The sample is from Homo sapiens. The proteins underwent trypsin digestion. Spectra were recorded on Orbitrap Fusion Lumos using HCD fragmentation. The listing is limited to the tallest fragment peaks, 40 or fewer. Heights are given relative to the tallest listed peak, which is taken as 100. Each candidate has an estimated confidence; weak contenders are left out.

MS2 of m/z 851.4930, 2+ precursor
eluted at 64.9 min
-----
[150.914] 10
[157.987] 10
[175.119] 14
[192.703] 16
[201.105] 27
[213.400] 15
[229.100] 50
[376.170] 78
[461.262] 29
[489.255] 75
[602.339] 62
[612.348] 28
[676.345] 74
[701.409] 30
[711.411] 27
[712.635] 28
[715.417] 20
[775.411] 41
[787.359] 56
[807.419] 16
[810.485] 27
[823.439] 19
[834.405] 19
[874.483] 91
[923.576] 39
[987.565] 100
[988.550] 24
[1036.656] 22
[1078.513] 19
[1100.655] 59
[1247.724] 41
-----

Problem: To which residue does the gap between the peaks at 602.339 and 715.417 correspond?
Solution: The match is leucine or isoleucine (L/I): gap 113.078, residue mass 113.084.

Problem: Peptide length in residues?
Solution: Its length is 15 residues.

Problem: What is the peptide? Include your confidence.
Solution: LLPMFIIVVPGM(+15.99)ISR, 98%

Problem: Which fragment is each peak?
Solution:
* 175.12 = y1
* 676.35 = y6
* 775.41 = y7
* 874.48 = y8
* 987.57 = y9
* 1100.66 = y10
* 1247.72 = y11
* 602.34 = b5
* 715.42 = b6
* 612.35 = y6-CH4SO
* 711.41 = y7-CH4SO
* 1036.66 = y10-CH4SO
* 810.49 = b7-H2O
* 201.11 = internal PM-CO
* 229.10 = internal PM
* 376.17 = internal PMF
* 489.26 = internal LPMF
* 701.41 = internal PMFIIV

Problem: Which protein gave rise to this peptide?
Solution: Sodium/myo-inositol cotransporter (SLC5A3, P53794), residues 307 to 321.

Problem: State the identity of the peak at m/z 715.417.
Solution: m/z 715.417: b6, the first 6 residues (LLPMFI), charge 1+.

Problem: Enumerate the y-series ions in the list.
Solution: y1, y6, y7, y8, y9, y10 and y11.

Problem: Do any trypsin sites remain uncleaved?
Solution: It has none.